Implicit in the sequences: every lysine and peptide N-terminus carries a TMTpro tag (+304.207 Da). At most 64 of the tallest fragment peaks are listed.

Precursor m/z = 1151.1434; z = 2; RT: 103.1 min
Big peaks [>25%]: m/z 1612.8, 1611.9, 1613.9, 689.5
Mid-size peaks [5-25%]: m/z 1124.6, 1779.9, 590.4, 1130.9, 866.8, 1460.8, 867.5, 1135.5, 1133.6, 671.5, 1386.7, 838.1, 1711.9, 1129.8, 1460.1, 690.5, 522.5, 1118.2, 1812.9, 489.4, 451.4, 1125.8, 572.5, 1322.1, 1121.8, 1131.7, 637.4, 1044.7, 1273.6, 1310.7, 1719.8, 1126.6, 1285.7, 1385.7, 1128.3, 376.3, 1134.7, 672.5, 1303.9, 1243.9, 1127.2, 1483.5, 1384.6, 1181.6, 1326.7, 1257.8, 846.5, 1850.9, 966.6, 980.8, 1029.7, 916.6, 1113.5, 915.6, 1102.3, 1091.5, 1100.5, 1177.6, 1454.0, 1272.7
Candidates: unknown

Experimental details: The material is from Homo sapiens. Enzymatic digestion was performed using trypsin. MS/MS on Orbitrap Fusion Lumos, fragmentation by CID. Fragment m/z values are accurate only to about 0.5.